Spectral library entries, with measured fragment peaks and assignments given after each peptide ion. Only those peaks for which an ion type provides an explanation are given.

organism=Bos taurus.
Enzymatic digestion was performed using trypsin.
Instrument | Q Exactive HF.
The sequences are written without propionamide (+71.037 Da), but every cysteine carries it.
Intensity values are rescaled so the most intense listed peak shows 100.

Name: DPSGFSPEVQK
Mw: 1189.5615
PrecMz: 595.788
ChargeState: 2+
msms:
- [84.081, 4.8, "imm K-NH3"]
- [88.039, 2.1, "a1"]
- [101.071, 5.0, "imm Q"]
- [120.081, 26.4, "imm F"]
- [129.103, 11.2, "y1-H2O"]
- [130.086, 8.3, "y1-NH3"]
- [145.061, 5.0, "int SG"]
- [147.113, 20.9, "y1"]
- [185.092, 100.0, "a2"]
- [195.076, 6.8, "b2-H2O"]
- [205.098, 2.3, "int GF"]
- [207.114, 2.3, "int FS-CO"]
- [213.087, 49.7, "b2"]
- [224.102, 3.4, "int PSG-H2O"]
- [227.103, 9.5, "int PE"]
- [228.134, 4.5, "int VQ"]
- [235.108, 3.4, "int FS"]
- [242.114, 3.9, "int PSG"]
- [257.161, 12.5, "y2-H2O"]
- [258.144, 19.3, "y2-NH3"]
- [274.118, 11.9, "int SGF-H2O"]
- [275.172, 26.0, "y2"]
- [282.108, 25.8, "b3-H2O"]
- [292.128, 6.6, "int SGF"]
- [300.118, 32.3, "b3"]
- [300.671, 3.4, "y5++"]
- [314.134, 5.6, "int SPE"]
- [326.171, 9.5, "int PEV"]
- [339.129, 24.5, "b4-H2O"]
- [357.140, 14.0, "b4"]
- [374.240, 20.0, "y3"]
- [379.162, 3.4, "int SGFS"]
- [389.182, 2.5, "int PSGF"]
- [413.202, 6.9, "int SPEV"]
- [454.227, 7.7, "int PEVQ"]
- [476.215, 19.7, "a5"]
- [480.741, 4.5, "y9-H2O++"]
- [486.195, 2.1, "b5-H2O"]
- [503.280, 2.9, "y4"]
- [504.208, 13.3, "b5"]
- [529.270, 2.7, "y10-H2O++"]
- [538.274, 22.9, "y10++"]
- [573.230, 3.9, "b6-H2O"]
- [583.311, 3.6, "y5-NH3"]
- [586.777, 3.9, "precursor-H2O++"]
- [591.237, 9.9, "b6"]
- [600.334, 69.2, "y5"]
- [669.357, 4.7, "y6-H2O"]
- [687.368, 66.7, "y6"]
- [817.340, 4.5, "b8"]
- [834.435, 24.1, "y7"]
- [874.435, 1.9, "y8-NH3"]
- [891.454, 51.7, "y8"]
- [916.397, 2.1, "b9"]
- [960.476, 2.3, "y9-H2O"]
- [961.464, 3.0, "y9-NH3"]
- [978.487, 47.7, "y9"]
Probability correct: 0.99

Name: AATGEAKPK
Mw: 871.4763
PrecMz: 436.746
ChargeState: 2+
msms:
- [70.066, 13.2, "imm P"]
- [74.060, 48.9, "imm T"]
- [84.045, 18.1, "imm E-H2O"]
- [84.081, 43.5, "imm K-NH3"]
- [101.107, 3.8, "imm K"]
- [102.055, 6.6, "imm E"]
- [115.087, 100.0, "a2"]
- [129.102, 77.5, "y1-H2O"]
- [130.086, 3.1, "y1-NH3"]
- [131.081, 7.9, "int TG-CO"]
- [141.065, 6.0, "int TG-H2O"]
- [143.081, 84.0, "b2"]
- [145.097, 6.8, "int AT-CO"]
- [147.112, 12.2, "y1"]
- [155.081, 3.3, "int AT-H2O"]
- [159.076, 24.7, "int TG"]
- [169.061, 2.5, "int GE-H2O"]
- [173.092, 13.3, "int AT"]
- [183.075, 2.2, "int EA-H2O"]
- [187.071, 3.4, "int GE"]
- [200.139, 22.4, "int AK"]
- [201.087, 5.1, "int EA"]
- [216.134, 4.1, "a3"]
- [226.118, 3.4, "b3-H2O"]
- [226.154, 13.9, "y2-H2O"]
- [240.096, 2.3, "int GEA-H2O"]
- [244.128, 19.2, "b3"]
- [244.164, 44.6, "y2"]
- [258.108, 3.1, "int GEA"]
- [270.107, 6.6, "int TGE-H2O"]
- [277.667, 4.4, "y5-H2O++"]
- [283.139, 7.3, "b4-H2O"]
- [288.117, 10.7, "int TGE"]
- [315.184, 8.3, "y6++"]
- [329.183, 2.5, "int EAK"]
- [354.683, 2.9, "b8-H2O++"]
- [356.702, 45.3, "y7-H2O++"]
- [359.156, 13.9, "int ATGE"]
- [365.708, 87.5, "y7++"]
- [372.261, 8.7, "y3"]
- [386.201, 3.9, "int GEAK"]
- [392.221, 36.9, "y8-H2O++"]
- [401.227, 20.9, "y8++"]
- [412.180, 4.9, "b5-H2O"]
- [425.289, 2.3, "y4-H2O"]
- [427.740, 40.8, "precursor-H2O++"]
- [430.191, 2.6, "b5"]
- [443.297, 32.1, "y4"]
- [483.217, 4.6, "b6-H2O"]
- [554.326, 3.5, "y5-H2O"]
- [572.338, 19.4, "y5"]
- [629.361, 51.4, "y6"]
- [730.408, 33.0, "y7"]
Probability correct: 0.99

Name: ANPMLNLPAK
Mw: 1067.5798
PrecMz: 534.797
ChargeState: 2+
msms:
- [84.081, 15.7, "imm K-NH3"]
- [86.097, 64.4, "imm L/I"]
- [87.056, 8.3, "imm N"]
- [129.102, 29.2, "y1-H2O"]
- [130.086, 15.3, "y1-NH3"]
- [147.113, 26.3, "y1"]
- [158.093, 7.9, "a2"]
- [169.061, 35.0, "b2-NH3"]
- [186.087, 43.0, "b2"]
- [201.122, 28.5, "y2-NH3"]
- [218.151, 7.0, "y2"]
- [266.117, 5.3, "b3-NH3"]
- [283.142, 6.0, "b3"]
- [315.202, 42.6, "y3"]
- [342.187, 8.5, "int PML"]
- [359.174, 5.8, "int MLN"]
- [442.256, 100.0, "y8++"]
- [456.228, 16.0, "int NPML"]
- [542.326, 20.9, "y5"]
- [569.312, 14.5, "int PMLNL"]
- [655.414, 53.7, "y6"]
- [786.455, 28.9, "y7"]
- [883.505, 27.4, "y8"]
Probability correct: 0.99

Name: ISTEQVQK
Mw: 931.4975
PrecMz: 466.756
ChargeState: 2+
msms:
- [72.081, 13.7, "imm V"]
- [74.061, 4.7, "imm T"]
- [84.045, 4.3, "imm E-H2O"]
- [84.081, 8.7, "imm K-NH3"]
- [86.097, 100.0, "imm L/I"]
- [101.071, 7.7, "imm Q"]
- [102.056, 4.2, "imm E"]
- [129.102, 25.3, "y1-H2O"]
- [130.087, 5.9, "y1-NH3"]
- [147.113, 15.7, "y1"]
- [173.129, 14.7, "a2"]
- [183.113, 5.9, "b2-H2O"]
- [201.124, 13.2, "b2"]
- [228.135, 4.0, "int QV"]
- [257.162, 3.5, "y2-H2O"]
- [258.143, 5.1, "y2-NH3"]
- [275.171, 5.3, "y2"]
- [374.238, 5.9, "y3"]
- [502.298, 3.5, "y4"]
- [732.387, 10.7, "y6"]
- [819.414, 9.6, "y7"]
Probability correct: 0.99